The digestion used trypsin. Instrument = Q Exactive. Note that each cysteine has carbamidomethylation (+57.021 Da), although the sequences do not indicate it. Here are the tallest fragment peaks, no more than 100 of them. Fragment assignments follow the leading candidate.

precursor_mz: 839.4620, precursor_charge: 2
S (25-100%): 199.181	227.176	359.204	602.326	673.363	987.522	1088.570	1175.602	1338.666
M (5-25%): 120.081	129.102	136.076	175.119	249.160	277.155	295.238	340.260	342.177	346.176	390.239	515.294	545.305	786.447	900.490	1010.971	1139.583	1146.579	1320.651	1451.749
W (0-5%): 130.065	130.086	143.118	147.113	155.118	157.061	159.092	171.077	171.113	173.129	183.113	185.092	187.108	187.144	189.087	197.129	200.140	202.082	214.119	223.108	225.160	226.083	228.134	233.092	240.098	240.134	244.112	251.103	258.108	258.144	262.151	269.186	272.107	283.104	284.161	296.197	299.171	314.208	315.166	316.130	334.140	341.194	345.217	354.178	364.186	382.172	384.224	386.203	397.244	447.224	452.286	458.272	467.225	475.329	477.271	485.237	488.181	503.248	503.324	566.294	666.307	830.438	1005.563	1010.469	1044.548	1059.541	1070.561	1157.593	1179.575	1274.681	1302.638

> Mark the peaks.
175.119 = y1, 262.151 = y2, 359.204 = y3, 458.272 = y4, 515.294 = y5, 602.326 = y6, 673.363 = y7, 786.447 = y8, 900.490 = y9, 987.522 = y10, 1088.570 = y11, 1175.602 = y12, 1338.666 = y13, 1451.749 = y14, 227.176 = b2, 340.260 = b3, 503.324 = b4, 1005.563 = b9, 341.194 = y3-H2O, 342.177 = y3-NH3, 1070.561 = y11-H2O, 1157.593 = y12-H2O, 1320.651 = y13-H2O, 199.181 = a2, 475.329 = a4, 171.077 = internal-ST-H2O, 185.092 = internal-PS, 189.087 = internal-ST, 197.129 = internal-VP, 200.140 = internal-NL-CO, 202.082 = internal-SN, 223.108 = internal-YS-CO, 228.134 = internal-NL, 233.092 = internal-YS-H2O, 249.160 = internal-IY-CO, 251.103 = internal-YS, 277.155 = internal-IY, 284.161 = internal-VPS, 299.171 = internal-NLA, 315.166 = internal-SNL, 346.176 = internal-IYS-H2O, 364.186 = internal-IYS, 386.203 = internal-SNLA, 390.239 = internal-LIY, 477.271 = internal-LIYS, 136.076 = Imm-Y

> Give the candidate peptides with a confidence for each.
LLIYSTSNLASGVPSR
Match confidence: 0.99
Alternative assignments: none close

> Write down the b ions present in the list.
b2, b3, b4 and b9.

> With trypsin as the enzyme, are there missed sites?
No missed sites.

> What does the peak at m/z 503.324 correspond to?
At m/z 503.324 the ion is b4, which denotes the first 4 residues (LLIY), charge 1+.

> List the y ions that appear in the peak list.
y1, y2, y3, y4, y5, y6, y7, y8, y9, y10, y11, y12, y13 and y14.